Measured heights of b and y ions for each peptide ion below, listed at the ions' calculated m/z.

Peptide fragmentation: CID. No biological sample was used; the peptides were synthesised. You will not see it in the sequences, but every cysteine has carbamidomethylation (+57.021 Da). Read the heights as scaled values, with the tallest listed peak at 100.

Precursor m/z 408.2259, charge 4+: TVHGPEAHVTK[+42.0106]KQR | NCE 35
201.12: 4% [b2+]
313.52: 5% [y7+++]
337.20: 27% [y8+++]
338.18: 6% [b3+]
346.67: 11% [b7++]
351.72: 2% [y5++]
395.20: 12% [b4+]
401.25: 6% [y6++]
415.20: 1% [b8++]
431.57: 25% [y11+++]
443.24: 4% [b12+++]
469.78: 2% [y7++]
477.26: 100% [y12+++]
492.26: 2% [b5+]
505.30: 4% [y8++]
510.28: 1% [y13+++]
569.82: 2% [y9++]
618.35: 2% [y10++]
621.30: 4% [b6+]
646.86: 2% [y11++]
702.43: 1% [y5+]

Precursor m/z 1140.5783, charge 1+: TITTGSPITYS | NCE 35
561.29: 5% [b6+]
580.30: 100% [y5+]
658.34: 6% [b7+]
667.33: 10% [y6+]
724.35: 13% [y7+]
771.42: 34% [b8+]
825.40: 23% [y8+]
872.47: 26% [b9+]
926.45: 66% [y9+]
1035.54: 89% [b10+]

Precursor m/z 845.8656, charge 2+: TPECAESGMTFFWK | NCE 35
328.15: 10% [b3+]
333.19: 29% [y2+]
480.26: 32% [y3+]
488.18: 12% [b4+]
559.22: 20% [b5+]
602.28: 2% [y10++]
627.33: 39% [y4+]
682.29: 5% [y11++]
688.26: 27% [b6+]
728.38: 39% [y5+]
746.82: 24% [y12++]
775.29: 10% [b7+]
795.34: 100% [y13++]
832.31: 10% [b8+]
859.42: 10% [y6+]
916.44: 61% [y7+]
963.35: 12% [b9+]
1003.47: 90% [y8+]
1064.40: 15% [b10+]
1132.51: 76% [y9+]
1203.55: 51% [y10+]
1211.47: 15% [b11+]
1358.54: 24% [b12+]
1363.58: 46% [y11+]
1492.62: 12% [y12+]
1544.62: 15% [b13+]

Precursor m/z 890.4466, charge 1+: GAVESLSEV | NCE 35
334.16: 2% [y3+]
357.18: 2% [b4+]
444.21: 5% [b5+]
447.24: 2% [y4+]
534.28: 10% [y5+]
557.29: 36% [b6+]
644.33: 29% [b7+]
663.32: 9% [y6+]
762.39: 6% [y7+]
773.37: 100% [b8+]

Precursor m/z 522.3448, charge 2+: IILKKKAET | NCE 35
227.18: 28% [b2+]
249.11: 2% [y2+]
340.26: 8% [b3+]
352.72: 2% [y6++]
362.78: 2% [b6++]
398.29: 19% [b7++]
409.26: 99% [y7++]
448.24: 33% [y4+]
462.82: 100% [b8++]
465.80: 40% [y8++]
468.35: 4% [b4+]
576.34: 34% [y5+]
596.45: 7% [b5+]
704.43: 40% [y6+]
724.54: 9% [b6+]
795.58: 10% [b7+]
817.51: 82% [y7+]
924.62: 8% [b8+]
930.60: 4% [y8+]

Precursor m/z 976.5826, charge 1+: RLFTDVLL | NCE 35
417.26: 1% [b3+]
518.31: 4% [b4+]
633.34: 100% [b5+]
732.40: 8% [b6+]
845.49: 15% [b7+]

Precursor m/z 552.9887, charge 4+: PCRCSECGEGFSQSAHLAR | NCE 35
175.12: 6% [y1+]
207.60: 4% [b3++]
218.79: 4% [y6+++]
246.16: 17% [y2+]
248.65: 12% [y4++]
258.09: 6% [b2+]
284.17: 8% [y5++]
287.61: 4% [b4++]
290.49: 2% [y8+++]
327.69: 17% [y6++]
331.13: 8% [b5++]
358.52: 2% [y10+++]
359.24: 29% [y3+]
391.72: 8% [y7++]
395.65: 38% [b6++]
414.19: 12% [b3+]
435.23: 29% [y8++]
473.89: 33% [y13+++]
475.67: 50% [b7++]
496.30: 77% [y4+]
504.18: 12% [b8++]
508.77: 27% [y9++]
516.90: 10% [y14+++]
537.28: 87% [y10++]
545.91: 12% [y15+++]
567.34: 27% [y5+]
568.70: 35% [b9++]
574.22: 6% [b4+]
597.21: 46% [b10++]
599.25: 4% [y16+++]
601.80: 8% [y11++]
617.57: 21% [b16+++]
630.31: 100% [y12++]
651.29: 35% [y17+++]
654.37: 52% [y6+]
655.27: 23% [b17+++]
661.25: 10% [b5+]
670.74: 38% [b11++]
678.95: 12% [b18+++]
704.63: 83% [y18+++]
710.33: 46% [y13++]
714.26: 17% [b12++]
774.85: 6% [y14++]
778.29: 19% [b13++]
782.43: 10% [y7+]
790.30: 25% [b6+]
821.81: 8% [b14++]
857.32: 4% [b15++]
869.46: 15% [y8+]
898.38: 4% [y16++]
1007.35: 4% [b8+]
1016.53: 2% [y9+]

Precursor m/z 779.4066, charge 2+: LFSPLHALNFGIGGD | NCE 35
248.09: 13% [y3+]
261.16: 6% [b2+]
348.19: 10% [b3+]
361.17: 13% [y4+]
383.72: 2% [b7++]
418.19: 35% [y5+]
440.26: 1% [b8++]
445.24: 4% [b4+]
497.28: 2% [b9++]
500.75: 4% [y10++]
557.29: 3% [y11++]
558.33: 5% [b5+]
565.26: 61% [y6+]
570.81: 3% [b10++]
599.32: 40% [b11++]
605.81: 22% [y12++]
649.33: 62% [y13++]
655.87: 100% [b12++]
679.30: 53% [y7+]
684.38: 47% [b13++]
695.39: 28% [b6+]
712.89: 35% [b14++]
722.86: 9% [y14++]
766.42: 22% [b7+]
792.39: 10% [y8+]
863.43: 13% [y9+]
879.51: 77% [b8+]
993.55: 78% [b9+]
1000.48: 17% [y10+]
1113.57: 2% [y11+]
1140.62: 87% [b10+]
1197.64: 46% [b11+]
1210.62: 34% [y12+]
1297.65: 26% [y13+]
1310.73: 47% [b12+]
1367.75: 2% [b13+]

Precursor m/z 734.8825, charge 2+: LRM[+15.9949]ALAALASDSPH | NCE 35
253.13: 36% [y2+]
340.16: 33% [y3+]
372.22: 5% [b7++]
417.23: 2% [b3+]
455.19: 7% [y4+]
464.28: 4% [b9++]
488.26: 4% [b4+]
491.25: 5% [y10++]
526.77: 1% [y11++]
542.22: 41% [y5+]
565.31: 6% [b11++]
600.29: 6% [y12++]
601.35: 15% [b5+]
608.82: 6% [b12++]
613.26: 50% [y6+]
657.35: 5% [b13++]
672.39: 17% [b6+]
678.34: 4% [y13++]
726.34: 100% [y7+]
743.42: 12% [b7+]
797.38: 8% [y8+]
856.51: 21% [b8+]
868.42: 13% [y9+]
927.54: 47% [b9+]
981.50: 3% [y10+]
1014.58: 11% [b10+]
1052.54: 7% [y11+]
1129.60: 74% [b11+]
1199.57: 6% [y12+]
1216.64: 70% [b12+]
1313.69: 6% [b13+]

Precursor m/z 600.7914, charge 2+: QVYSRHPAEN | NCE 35
228.13: 9% [b2+]
430.19: 83% [y4+]
470.24: 26% [b8++]
478.23: 9% [b4+]
487.23: 17% [y8++]
534.76: 91% [b9++]
536.76: 9% [y9++]
567.25: 13% [y5+]
634.33: 13% [b5+]
723.35: 4% [y6+]
771.39: 100% [b6+]
810.39: 22% [y7+]
939.48: 13% [b8+]
973.45: 65% [y8+]

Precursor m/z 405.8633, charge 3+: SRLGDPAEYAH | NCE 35
156.08: 6% [y1+]
227.11: 3% [y2+]
260.11: 3% [y4++]
265.14: 3% [b5++]
295.63: 1% [y5++]
313.67: 19% [b6++]
344.16: 29% [y6++]
349.19: 100% [b7++]
357.22: 9% [b3+]
390.18: 22% [y3+]
414.25: 24% [b4+]
486.72: 2% [y9++]
495.24: 3% [b9++]
519.22: 56% [y4+]
529.27: 20% [b5+]
530.76: 13% [b10++]
590.26: 5% [y5+]
626.33: 4% [b6+]
687.31: 2% [y6+]
697.36: 5% [b7+]

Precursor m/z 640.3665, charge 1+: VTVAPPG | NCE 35
270.14: 100% [y3+]
341.18: 6% [y4+]
371.23: 3% [b4+]
440.25: 1% [y5+]
468.28: 8% [b5+]
565.33: 6% [b6+]